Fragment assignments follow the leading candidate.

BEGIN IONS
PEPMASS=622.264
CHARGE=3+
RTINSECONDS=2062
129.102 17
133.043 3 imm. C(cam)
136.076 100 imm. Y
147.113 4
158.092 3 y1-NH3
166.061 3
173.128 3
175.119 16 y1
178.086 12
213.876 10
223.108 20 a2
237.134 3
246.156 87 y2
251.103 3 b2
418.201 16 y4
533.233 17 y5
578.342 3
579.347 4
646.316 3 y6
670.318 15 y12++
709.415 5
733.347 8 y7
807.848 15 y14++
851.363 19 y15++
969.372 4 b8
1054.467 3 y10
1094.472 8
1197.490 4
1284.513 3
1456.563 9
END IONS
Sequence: YSC(cam)DERTGYSIDGDAR, 99%
Mods: carbamidomethylation on C3
Elemental formula: C75H113N23O31S
Theoretical neutral mass: 1863.7694 Da
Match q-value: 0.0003
Observed mass: 1863.770 Da
Stretches of unproven order: C3-D4, E5-R6, T7-G8, G13-D14

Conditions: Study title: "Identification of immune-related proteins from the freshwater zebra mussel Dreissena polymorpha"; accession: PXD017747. Source species: Dreissena polymorpha. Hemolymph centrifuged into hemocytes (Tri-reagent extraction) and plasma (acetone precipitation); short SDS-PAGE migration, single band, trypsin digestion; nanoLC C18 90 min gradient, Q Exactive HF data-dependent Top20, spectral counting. The protease used was trypsin. Recorded on Q Exactive HF.